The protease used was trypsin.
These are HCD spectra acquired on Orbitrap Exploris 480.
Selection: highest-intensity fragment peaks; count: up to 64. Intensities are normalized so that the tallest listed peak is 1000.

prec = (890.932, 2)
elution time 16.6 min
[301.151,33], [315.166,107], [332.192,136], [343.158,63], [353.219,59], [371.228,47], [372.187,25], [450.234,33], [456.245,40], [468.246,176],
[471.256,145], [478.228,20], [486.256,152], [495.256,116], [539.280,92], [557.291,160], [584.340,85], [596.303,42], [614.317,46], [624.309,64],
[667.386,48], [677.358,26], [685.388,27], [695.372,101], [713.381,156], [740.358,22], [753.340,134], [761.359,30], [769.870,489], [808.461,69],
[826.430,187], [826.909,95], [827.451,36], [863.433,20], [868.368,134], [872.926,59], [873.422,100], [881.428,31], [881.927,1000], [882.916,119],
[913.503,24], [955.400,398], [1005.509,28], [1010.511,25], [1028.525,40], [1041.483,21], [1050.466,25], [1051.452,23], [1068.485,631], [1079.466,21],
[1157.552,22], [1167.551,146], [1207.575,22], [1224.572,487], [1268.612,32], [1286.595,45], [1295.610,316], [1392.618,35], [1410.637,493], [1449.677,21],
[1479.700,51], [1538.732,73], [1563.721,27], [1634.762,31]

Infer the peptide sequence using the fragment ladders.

The precursor appears at m/z 890.932 with charge 2+; its neutral mass is 1779.849 Da.

The y series is read from the C-terminus and starts from water plus a proton (19.018):
y 332.192: +313.174 = an open gap
y 495.256: +163.064 = Y
y 753.340: +258.084 = possibly E + E
y 868.368: +115.028 = D
y 955.400: +87.032 = S
y 1068.485: +113.085 = L/I
y 1167.551: +99.066 = V
y 1224.572: +57.021 = G
y 1295.610: +71.038 = A
y 1410.637: +115.027 = D
y 1538.732: +128.095 = K
Between the last y ion and the whole peptide (MH+): 242.12 = maybe E + L/I, or K + N; order not shown

Stepping through the b ions from the N-terminus, beginning from a proton (1.007):
b 371.228: +370.221 = an open gap
b 486.256: +115.028 = D
b 557.291: +71.035 = A
b 614.317: +57.026 = G
b 713.381: +99.064 = V
b 913.503: +200.122 = maybe L/I + S, or T + V; order not shown
b 1028.525: +115.022 = D
b 1449.677: +421.152 = an open gap
b 1563.721: +114.044 = N
b 1634.762: +71.041 = A
MH+ - H2O - last b ion: 128.08 = K

So far the sequence reads (242.12 Da)KDAGVLSD(258.084 Da)YNAK, with masses in place of the unread parts. L = Leu or Ile.

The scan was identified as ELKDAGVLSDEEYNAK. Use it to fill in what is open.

The gap of 242.12 is EL, calculated 242.127.
The gap of 258.084 is EE, calculated 258.085.
The peptide's calculated mass is 1779.853 Da.

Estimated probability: 0.99
Ion assignments: y3-NH3+ = 315.166, y3+ = 332.192, int(DAGV) = 343.158, b3-H2O+ = 353.219, b3+ = 371.228, int(KDAG) = 372.187, b4-H2O+ = 468.246, y4-NH3+ = 478.228, b4+ = 486.256, y4+ = 495.256, b5-H2O+ = 539.280, b5+ = 557.291, b6-H2O+ = 596.303, b6+ = 614.317, a7+ = 685.388, b7-H2O+ = 695.372, b7+ = 713.381, y6+ = 753.340, y14-NH3++ = 761.359, y14++ = 769.870, b8-H2O+ = 808.461, y7+ = 868.368, parent-H2O++ = 881.927, b9+ = 913.503, y8+ = 955.400, b10-H2O+ = 1010.511, b10+ = 1028.525, y9-H2O+ = 1050.466, y9-NH3+ = 1051.452, y9+ = 1068.485, y10+ = 1167.551, y11+ = 1224.572, b12-H2O+ = 1268.612, y12+ = 1295.610, y13-H2O+ = 1392.618, y13+ = 1410.637, b13+ = 1449.677, y14+ = 1538.732, b14+ = 1563.721, b15+ = 1634.762